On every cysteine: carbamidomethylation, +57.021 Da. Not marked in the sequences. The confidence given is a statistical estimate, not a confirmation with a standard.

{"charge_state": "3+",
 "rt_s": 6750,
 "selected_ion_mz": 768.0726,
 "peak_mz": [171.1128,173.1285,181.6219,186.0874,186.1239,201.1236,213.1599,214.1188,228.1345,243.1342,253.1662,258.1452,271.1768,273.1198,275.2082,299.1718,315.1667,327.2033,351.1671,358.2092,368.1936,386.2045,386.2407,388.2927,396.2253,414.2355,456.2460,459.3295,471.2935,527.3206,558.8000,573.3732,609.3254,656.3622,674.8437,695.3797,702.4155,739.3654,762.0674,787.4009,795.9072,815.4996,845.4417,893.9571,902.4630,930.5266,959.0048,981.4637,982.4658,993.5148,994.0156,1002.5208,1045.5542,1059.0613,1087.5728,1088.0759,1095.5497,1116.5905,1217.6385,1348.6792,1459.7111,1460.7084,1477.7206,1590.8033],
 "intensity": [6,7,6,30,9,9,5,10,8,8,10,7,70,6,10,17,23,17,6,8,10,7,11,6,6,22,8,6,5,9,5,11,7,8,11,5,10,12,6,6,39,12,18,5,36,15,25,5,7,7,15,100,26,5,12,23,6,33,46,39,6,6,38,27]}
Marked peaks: 275.2082 = y(2) +KK; 388.2927 = y(3) +L; 459.3295 = y(4) +A; 573.3732 = y(5) +N; 702.4155 = y(6) +E; 815.4996 = y(7) +L; 930.5266 = y(8) +D; 1045.5542 = y(9) +D; 1116.5905 = y(10) +A; 558.8000 = y(10)++; 1217.6385 = y(11) +T; 609.3254 = y(11)++; 1348.6792 = y(12) +M; 674.8437 = y(12)++; 1477.7206 = y(13) +E; 739.3654 = y(13)++; 1590.8033 = y(14) +L; 795.9072 = y(14)++; 845.4417 = y(15)++ +V; 902.4630 = y(16)++ +N; 959.0048 = y(17)++ +L; 1002.5208 = y(18)++ +S; 1059.0613 = y(19)++ +I; 1087.5728 = y(20)++ +G; 186.0874 = b(3) +GAG; 299.1718 = b(4) +I; 386.2045 = b(5) +S; 1459.7111 = y(13)-H2O; 1460.7084 = y(13)-NH3; 787.4009 = y(14)-NH3++; 893.9571 = y(16)-NH3++; 993.5148 = y(18)-H2O++; 994.0156 = y(18)-NH3++; 368.1936 = b(5)-H2O; 695.3797 = b(8)-NH3; 271.1768 = a(4); 358.2092 = a(5); 762.0674 = precursor-H2O+++; 171.1128 = GI internal; 173.1285 = IS-CO internal; 186.1239 = NV-CO internal; 201.1236 = IS internal; 213.1599 = VL internal; 214.1188 = NV internal; 228.1345 = LN internal; 243.1342 = LE internal; 258.1452 = GIS internal; 315.1667 = SLN internal; 327.2033 = LNV internal; 414.2355 = SLNV internal; 456.2460 = NVLE internal; 1088.0759 = y(20)++ iso1
Top hit: GAGISLNVLEMTADDLENALKK
Probability: 99%
Modified residues: none | Chemical formula: C98H168N26O35S | Calculated mass: 2301.1886 Da | Error: +3.2 ppm | Explained intensity: 91% | Bond coverage: 19 of 21 | Protein: UDP-glucuronosyltransferase (LOC100755423, G3IET7) | Position in protein: 410-431 | Protein's organism: Cricetulus griseus | Order not shown by the fragments: G1-A2

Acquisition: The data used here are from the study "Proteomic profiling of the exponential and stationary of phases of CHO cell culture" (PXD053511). The biological material was derived from Cricetulus griseus. Sample details: strain: CHO-K1GS (non-antibody producing); material: cell pellet; medium: CD FortiCHO with 4 mM L-glutamine; treatment: cycloheximide before harvest; dose: 100 µg/ml for 5 min; time: 96 h (exponential phase). The digesting enzyme was trypsin. The mass spectrometer used was Orbitrap Eclipse, with HCD as the fragmentation method.